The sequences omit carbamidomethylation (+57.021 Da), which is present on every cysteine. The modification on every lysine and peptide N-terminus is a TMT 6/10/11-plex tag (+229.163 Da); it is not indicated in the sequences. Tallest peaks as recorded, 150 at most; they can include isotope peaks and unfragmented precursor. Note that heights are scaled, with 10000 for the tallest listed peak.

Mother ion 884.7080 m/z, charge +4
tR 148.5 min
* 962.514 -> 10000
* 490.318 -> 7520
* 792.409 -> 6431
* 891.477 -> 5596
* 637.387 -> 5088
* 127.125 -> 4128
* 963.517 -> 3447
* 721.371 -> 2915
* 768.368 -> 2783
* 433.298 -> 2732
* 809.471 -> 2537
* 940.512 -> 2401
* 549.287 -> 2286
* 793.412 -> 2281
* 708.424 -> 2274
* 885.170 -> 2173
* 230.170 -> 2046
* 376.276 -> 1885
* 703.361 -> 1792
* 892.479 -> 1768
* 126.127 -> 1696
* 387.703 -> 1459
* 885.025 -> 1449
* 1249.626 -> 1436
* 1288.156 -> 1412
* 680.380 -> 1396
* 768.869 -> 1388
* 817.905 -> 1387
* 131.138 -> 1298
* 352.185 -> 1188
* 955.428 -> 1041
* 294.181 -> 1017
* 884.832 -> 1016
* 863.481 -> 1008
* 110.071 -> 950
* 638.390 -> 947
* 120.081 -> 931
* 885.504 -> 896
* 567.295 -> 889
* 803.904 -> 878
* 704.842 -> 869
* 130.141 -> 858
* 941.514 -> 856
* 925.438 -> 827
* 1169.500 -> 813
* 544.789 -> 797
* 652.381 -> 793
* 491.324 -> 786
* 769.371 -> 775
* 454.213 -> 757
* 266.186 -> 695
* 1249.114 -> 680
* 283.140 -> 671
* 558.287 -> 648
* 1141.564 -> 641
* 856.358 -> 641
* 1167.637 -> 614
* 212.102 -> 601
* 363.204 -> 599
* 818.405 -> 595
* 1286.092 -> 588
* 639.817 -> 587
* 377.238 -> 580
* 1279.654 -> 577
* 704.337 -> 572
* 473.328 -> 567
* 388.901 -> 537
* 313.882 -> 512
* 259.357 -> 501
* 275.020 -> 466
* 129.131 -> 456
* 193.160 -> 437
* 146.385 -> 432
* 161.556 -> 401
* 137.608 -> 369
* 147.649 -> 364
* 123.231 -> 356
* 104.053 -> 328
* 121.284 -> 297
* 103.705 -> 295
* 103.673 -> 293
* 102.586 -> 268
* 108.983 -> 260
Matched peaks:
  104.05 imm. M
  110.07 imm. H
  120.08 imm. F
  126.13 reporter
  127.13 reporter
  129.13 reporter
  130.14 reporter
  131.14 reporter
  212.10 int(PN)
  230.17 whole tag
  294.18 int(PPV)
  376.28 y1
  377.24 b1
  433.30 y2
  454.21 int(PPVC)
  490.32 y3
  491.32 y3 13C
  549.29 b3
  567.30 int(PPVCL)
  637.39 y4
  638.39 y4 13C
  680.38 int(PPVCLL)
  703.36 b5-H2O
  708.42 y5
  721.37 b5
  792.41 b6
  793.41 b6 13C
  809.47 y6
  863.48 a7
  891.48 b7
  892.48 b7 13C
  940.51 y7
  941.51 y7 13C
  962.51 b8
  963.52 b8 13C
  1167.64 y9
  1249.11 b21 2+
  1249.63 b21 2+ 13C
  1279.65 y10-NH3
Matches:
1) FGDATAVAPPVCLLPNSHYEQVMTAFGGK (very high, 99%)
Modifications: only the fixed ones
Molecular formula: C154[13C]8H249N37[15N]2O45S2
Calculated monoisotopic mass: 3534.8045 Da
Explained intensity: 71%
Bonds covered: 15 of 28
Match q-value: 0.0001
Protein's organism: Felis catus
Measured neutral mass: 3534.803 Da

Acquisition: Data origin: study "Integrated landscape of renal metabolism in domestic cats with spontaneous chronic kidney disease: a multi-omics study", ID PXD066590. Sample organism: Felis catus. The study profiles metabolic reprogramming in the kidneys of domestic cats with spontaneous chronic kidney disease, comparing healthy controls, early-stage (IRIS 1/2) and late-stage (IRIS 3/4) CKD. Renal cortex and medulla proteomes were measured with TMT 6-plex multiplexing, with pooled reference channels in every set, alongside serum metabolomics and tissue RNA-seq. Sample details: material: kidney medulla. The protease here was trypsin. Acquisition was done on Orbitrap Fusion Lumos.